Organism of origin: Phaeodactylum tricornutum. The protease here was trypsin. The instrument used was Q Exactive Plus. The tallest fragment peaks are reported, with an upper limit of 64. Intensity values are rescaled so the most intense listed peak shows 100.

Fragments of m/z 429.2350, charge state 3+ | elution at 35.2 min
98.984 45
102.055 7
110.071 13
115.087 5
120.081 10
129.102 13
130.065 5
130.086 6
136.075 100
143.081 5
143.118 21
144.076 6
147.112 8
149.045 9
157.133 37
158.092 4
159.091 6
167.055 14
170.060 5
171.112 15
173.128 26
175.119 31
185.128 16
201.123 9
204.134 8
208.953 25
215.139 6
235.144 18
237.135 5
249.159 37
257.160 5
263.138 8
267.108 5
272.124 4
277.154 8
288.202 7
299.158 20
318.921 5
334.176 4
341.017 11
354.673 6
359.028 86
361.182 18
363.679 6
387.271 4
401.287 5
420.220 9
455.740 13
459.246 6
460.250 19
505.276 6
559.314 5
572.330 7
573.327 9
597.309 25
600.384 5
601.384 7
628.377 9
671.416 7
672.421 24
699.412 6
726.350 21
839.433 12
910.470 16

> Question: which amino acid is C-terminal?
The residue is arginine (R).

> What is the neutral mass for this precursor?
In daltons, 1284.683, from (m/z − 1.00728) × 3.

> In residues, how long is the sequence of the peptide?
Peptide length = 11 residues.

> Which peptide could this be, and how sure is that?
- LYVALEHVGER (prob. 99%)

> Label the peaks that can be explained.
136.075 Y immonium, 249.159 a2, 175.119 y1, 597.309 y5, 726.350 y6, 299.158 y5^2+, 460.250 y4, 361.182 y3, 910.470 y8, 455.740 y8^2+, 110.071 H immonium, 839.433 y7, 420.220 y7^2+, 277.154 b2, 102.055 E immonium, 354.673 y6-18^2+, 505.276 y9^2+, 363.679 y6^2+, 158.092 y1-17, 334.176 YVA internal

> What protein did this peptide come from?
CS domain-containing protein (PHATRDRAFT_44999, B7FV81), residues 111 to 121.